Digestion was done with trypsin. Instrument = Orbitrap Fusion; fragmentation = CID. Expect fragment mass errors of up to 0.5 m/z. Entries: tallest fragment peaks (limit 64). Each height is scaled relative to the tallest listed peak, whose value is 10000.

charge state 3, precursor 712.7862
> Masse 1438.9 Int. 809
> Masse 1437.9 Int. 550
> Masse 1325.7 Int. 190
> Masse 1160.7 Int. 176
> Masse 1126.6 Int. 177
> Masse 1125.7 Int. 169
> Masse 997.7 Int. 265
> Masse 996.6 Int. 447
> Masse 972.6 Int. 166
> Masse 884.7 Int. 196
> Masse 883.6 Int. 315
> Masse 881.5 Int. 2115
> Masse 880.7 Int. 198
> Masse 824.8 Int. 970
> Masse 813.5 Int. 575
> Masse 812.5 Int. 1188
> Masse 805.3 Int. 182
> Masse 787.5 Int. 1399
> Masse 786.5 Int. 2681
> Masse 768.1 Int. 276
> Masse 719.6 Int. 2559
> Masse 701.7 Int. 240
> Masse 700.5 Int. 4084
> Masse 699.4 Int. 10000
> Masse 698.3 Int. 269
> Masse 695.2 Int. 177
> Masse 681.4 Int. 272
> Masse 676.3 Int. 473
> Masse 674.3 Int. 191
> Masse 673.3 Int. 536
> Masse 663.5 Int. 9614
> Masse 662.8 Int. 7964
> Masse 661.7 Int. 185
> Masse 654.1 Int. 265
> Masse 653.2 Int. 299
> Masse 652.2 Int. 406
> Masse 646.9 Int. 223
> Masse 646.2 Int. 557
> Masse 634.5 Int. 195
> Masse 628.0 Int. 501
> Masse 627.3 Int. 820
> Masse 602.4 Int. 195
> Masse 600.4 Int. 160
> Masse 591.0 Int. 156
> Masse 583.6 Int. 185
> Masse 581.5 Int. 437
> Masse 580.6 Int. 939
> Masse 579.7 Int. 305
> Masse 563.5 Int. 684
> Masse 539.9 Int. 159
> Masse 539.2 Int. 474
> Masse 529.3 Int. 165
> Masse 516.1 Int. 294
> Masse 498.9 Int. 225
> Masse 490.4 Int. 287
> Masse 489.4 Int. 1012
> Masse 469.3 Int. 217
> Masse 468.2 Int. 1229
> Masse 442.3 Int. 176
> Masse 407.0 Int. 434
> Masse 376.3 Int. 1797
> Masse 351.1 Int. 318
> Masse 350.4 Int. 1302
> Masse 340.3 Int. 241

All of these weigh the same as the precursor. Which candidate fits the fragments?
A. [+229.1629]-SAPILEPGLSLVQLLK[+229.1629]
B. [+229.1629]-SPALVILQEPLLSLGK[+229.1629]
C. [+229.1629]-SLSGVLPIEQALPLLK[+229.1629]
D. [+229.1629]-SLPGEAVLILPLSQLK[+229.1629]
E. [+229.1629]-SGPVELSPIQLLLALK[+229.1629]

Candidate C: [+229.1629]-SLSGVLPIEQALPLLK[+229.1629]. Matched ions (b and y): 4 for A, 2 for B, 16 for C, 6 for D and 10 for E.

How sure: high
Identified fragments:
m/z 376.3: y1
m/z 489.4: y2
m/z 602.4: y3
m/z 699.4: y4
m/z 350.4: y4²⁺
m/z 812.5: y5
m/z 673.3: b5
m/z 786.5: b6
m/z 996.6: b8
m/z 498.9: b8²⁺
m/z 1125.7: b9
m/z 563.5: b9²⁺
m/z 662.8: b11²⁺
m/z 1437.9: b12
m/z 719.6: b12²⁺
m/z 768.1: b13²⁺
m/z 824.8: b14²⁺
m/z 881.5: b15²⁺
m/z 681.4: y4-H2O
m/z 627.3: b10²⁺ or y9²⁺
m/z 490.4: y2 isotope
m/z 674.3: b5 isotope
m/z 700.5: y4 isotope
m/z 787.5: b6 isotope
m/z 813.5: y5 isotope
m/z 997.7: b8 isotope